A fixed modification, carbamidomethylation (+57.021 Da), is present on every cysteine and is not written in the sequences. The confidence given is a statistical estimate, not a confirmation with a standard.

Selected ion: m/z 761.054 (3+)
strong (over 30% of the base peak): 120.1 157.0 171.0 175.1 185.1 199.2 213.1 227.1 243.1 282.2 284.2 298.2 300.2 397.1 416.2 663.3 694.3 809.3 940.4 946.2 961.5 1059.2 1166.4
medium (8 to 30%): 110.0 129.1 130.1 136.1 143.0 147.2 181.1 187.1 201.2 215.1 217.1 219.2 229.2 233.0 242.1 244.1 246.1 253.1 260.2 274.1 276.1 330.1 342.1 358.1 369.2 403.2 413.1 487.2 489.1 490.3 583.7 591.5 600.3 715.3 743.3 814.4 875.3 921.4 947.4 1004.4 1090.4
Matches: {"IALVLTDLEM[Oxidation]PEMDGFTLTR": "near certain, 98%"}
Elemental formula: C100H165N23O33S2
Theoretical neutral mass: 2280.1382 Da
Explained intensity: 30%
Precursor neutral mass: 2280.140 Da
Peak identities: 120.1 [imm(F)], 157.0 [a2 or y1-H2O], 175.1 [y1], 185.1 [b2], 276.1 [y2], 298.2 [b3], 369.2 [a4], 397.1 [b4], 490.3 [y4], 583.7 [y10 2+], 694.3 [y6], 809.3 [y7], 940.4 [y8], 1166.4 [y10]

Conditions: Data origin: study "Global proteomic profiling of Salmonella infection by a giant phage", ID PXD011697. Source organism: Salmonella phage SPN3US. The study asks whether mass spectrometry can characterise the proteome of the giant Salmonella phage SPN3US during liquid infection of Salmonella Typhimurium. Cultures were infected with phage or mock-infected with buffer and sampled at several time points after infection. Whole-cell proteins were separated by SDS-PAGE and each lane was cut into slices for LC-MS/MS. Sample details: material: cells; medium: M9CA medium with glucose. Cleavage enzyme: trypsin. Acquisition instrument: Orbitrap Fusion Lumos. Fragment m/z values are accurate only to about 0.5.